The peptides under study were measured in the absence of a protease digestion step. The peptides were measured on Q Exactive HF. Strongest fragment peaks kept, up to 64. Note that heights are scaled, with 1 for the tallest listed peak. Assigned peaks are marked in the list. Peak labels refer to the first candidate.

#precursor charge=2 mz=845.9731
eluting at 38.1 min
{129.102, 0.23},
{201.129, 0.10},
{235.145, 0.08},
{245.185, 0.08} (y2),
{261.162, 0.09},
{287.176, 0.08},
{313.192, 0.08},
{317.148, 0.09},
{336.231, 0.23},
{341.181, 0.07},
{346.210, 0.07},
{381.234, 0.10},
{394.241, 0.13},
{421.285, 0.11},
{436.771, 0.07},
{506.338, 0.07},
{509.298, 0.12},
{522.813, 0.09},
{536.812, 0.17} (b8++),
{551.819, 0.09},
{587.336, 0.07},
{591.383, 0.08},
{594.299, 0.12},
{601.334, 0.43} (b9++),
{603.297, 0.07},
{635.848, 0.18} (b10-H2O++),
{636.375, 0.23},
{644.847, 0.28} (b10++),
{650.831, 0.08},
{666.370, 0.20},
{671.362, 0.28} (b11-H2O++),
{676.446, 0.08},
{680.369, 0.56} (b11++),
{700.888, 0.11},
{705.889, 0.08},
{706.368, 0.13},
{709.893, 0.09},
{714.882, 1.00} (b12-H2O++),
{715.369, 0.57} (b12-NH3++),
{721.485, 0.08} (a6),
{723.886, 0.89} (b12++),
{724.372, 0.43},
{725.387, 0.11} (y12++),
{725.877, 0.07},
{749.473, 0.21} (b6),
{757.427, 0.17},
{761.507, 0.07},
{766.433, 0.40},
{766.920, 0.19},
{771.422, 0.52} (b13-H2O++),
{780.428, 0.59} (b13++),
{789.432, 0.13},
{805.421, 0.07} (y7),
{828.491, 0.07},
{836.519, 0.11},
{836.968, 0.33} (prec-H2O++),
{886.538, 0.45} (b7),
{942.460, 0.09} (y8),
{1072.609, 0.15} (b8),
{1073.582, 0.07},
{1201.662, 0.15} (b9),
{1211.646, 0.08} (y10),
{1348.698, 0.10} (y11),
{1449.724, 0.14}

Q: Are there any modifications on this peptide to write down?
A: No, none to report.

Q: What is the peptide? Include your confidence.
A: KITHRIHWESASLL
Reliability: 0.99
Also possible: none

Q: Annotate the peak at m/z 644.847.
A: Peak at m/z 644.847, assigned b10++: the first 10 residues (KITHRIHWES), charge 2+.